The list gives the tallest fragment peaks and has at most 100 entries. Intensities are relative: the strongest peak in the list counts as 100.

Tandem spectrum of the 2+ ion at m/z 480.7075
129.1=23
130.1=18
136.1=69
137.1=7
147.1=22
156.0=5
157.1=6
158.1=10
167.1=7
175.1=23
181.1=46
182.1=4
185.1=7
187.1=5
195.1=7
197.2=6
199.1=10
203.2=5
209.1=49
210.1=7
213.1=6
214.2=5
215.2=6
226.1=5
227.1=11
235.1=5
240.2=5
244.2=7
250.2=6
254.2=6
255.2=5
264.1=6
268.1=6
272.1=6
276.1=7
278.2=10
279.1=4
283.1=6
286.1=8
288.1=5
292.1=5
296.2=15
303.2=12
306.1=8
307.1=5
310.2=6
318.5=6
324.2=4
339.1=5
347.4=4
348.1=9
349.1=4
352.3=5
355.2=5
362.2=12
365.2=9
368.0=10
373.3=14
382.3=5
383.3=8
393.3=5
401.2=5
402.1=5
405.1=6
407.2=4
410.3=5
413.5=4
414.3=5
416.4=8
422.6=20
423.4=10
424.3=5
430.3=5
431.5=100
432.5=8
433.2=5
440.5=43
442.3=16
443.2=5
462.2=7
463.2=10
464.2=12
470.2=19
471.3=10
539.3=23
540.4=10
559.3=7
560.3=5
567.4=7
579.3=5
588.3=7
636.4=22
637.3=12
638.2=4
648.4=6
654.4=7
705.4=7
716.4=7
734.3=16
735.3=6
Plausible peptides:
  EPPPS[Phospho]PEK (confidence 90%)
Mass error: +0.3 ppm
Cleavages seen: 6 of 7
Stretches of unproven order: P4-S5
Fragment ions: 129.1 y1-H2O; 147.1 y1; 199.1 a2; 209.1 b2-H2O; 227.1 b2; 276.1 y2; 296.2 a3; 306.1 b3-H2O; 324.2 b3; 355.2 y3-H2O; 373.3 y3; 416.4 y7 2+; 431.5 parent-H3PO4 2+; 442.3 y4-H3PO4; 443.2 y4-H3PO4 M+1; 539.3 y5-H3PO4; 588.3 b5; 636.4 y6-H3PO4; 637.3 y5; 638.2 y5 M+1; 734.3 y6; 735.3 y6 M+1

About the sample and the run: Sample organism: Mus musculus. Recorded on Orbitrap Fusion Lumos. Fragment m/z values are accurate only to about 0.5.